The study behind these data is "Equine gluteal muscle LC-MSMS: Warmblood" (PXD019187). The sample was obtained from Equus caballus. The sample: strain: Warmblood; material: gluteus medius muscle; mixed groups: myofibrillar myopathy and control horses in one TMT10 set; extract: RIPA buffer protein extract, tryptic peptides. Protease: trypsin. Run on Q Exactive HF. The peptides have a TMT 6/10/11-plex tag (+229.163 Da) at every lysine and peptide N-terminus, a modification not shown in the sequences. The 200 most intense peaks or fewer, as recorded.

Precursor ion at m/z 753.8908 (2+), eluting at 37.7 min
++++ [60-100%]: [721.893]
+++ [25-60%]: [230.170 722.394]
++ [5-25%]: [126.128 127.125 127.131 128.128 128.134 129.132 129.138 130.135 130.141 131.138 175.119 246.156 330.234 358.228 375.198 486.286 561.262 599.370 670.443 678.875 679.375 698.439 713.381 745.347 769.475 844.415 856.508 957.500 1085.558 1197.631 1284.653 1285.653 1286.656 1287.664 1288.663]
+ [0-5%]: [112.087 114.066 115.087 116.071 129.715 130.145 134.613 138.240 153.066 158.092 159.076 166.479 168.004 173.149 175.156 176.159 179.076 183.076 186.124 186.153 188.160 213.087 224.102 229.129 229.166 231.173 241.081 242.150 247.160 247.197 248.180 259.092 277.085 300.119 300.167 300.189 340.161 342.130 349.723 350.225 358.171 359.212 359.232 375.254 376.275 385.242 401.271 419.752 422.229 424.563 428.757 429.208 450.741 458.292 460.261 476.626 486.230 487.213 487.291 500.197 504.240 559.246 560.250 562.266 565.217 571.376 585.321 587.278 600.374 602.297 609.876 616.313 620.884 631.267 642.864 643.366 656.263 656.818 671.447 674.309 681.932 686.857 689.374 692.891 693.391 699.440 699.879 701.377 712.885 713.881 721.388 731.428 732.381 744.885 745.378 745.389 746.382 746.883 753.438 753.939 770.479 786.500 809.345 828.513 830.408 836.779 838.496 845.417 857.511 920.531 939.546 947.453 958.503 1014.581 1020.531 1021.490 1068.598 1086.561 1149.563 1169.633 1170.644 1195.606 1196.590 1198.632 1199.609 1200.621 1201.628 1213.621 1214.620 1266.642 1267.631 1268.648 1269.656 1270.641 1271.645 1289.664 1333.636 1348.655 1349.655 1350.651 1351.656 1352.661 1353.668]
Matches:
* QQLVASM(+15.99)EEAR (confidence 0.99)
Modified residues: oxidation on M7
Calculated mass: 1505.7711 Da
Matched intensity: 71%
Cleavages seen: 10 of 10
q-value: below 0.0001
From protein: Plectin (PLEC, A0A9L0RSR0)
Location: 2776-2786
Neutral mass: 1505.767 Da
Order taken from the database: none
Explained peaks:
| m/z | ion |
|---|---|
| 112.087 | R-NH3 immonium |
| 126.128 | reporter |
| 127.125 | reporter |
| 127.131 | reporter |
| 128.128 | reporter |
| 128.134 | reporter |
| 129.132 | reporter |
| 129.138 | reporter |
| 130.135 | reporter |
| 130.141 | reporter |
| 130.145 | reporter |
| 131.138 | reporter |
| 158.092 | y1-NH3+ |
| 175.119 | y1+ |
| 229.129 | y2-NH3+ |
| 230.170 | whole tag |
| 231.173 | whole tag isotope |
| 246.156 | y2+ |
| 247.160 | y2+ isotope |
| 330.234 | a1+ |
| 358.171 | y3-NH3+ |
| 358.228 | b1+ |
| 359.232 | b1+ isotope |
| 375.198 | y3+ |
| 458.292 | a2+ |
| 486.230 | y4-H2O+ |
| 486.286 | b2+ |
| 487.213 | y4-NH3+ |
| 487.291 | b2+ isotope |
| 504.240 | y4+ |
| 571.376 | a3+ |
| 587.278 | y5-CH4SO+ |
| 599.370 | b3+ |
| 600.374 | b3+ isotope |
| 670.443 | a4+ |
| 671.447 | a4+ isotope |
| 674.309 | y6-CH4SO+ |
| 698.439 | b4+ |
| 699.440 | b4+ isotope |
| 721.893 | parent-CH4SO++ |
| 722.394 | parent-CH4SO++ isotope |
| 744.885 | parent-H2O++ |
| 745.347 | y7-CH4SO+ |
| 745.378 | parent-NH3++ |
| 745.389 | parent-H2O++ isotope |
| 769.475 | b5+ |
| 770.479 | b5+ isotope |
| 809.345 | y7+ |
| 828.513 | a6+ |
| 838.496 | b6-H2O+ |
| 844.415 | y8-CH4SO+ |
| 845.417 | y8-CH4SO+ isotope |
| 856.508 | b6+ |
| 857.511 | b6+ isotope |
| 939.546 | b7-CH4SO+ |
| 957.500 | y9-CH4SO+ |
| 958.503 | y9-CH4SO+ isotope |
| 1021.490 | y9+ |
| 1085.558 | y10-CH4SO+ |
| 1086.561 | y10-CH4SO+ isotope |
| 1149.563 | y10+ |
| 1197.631 | b9-CH4SO+ |
| 1198.632 | b9-CH4SO+ isotope |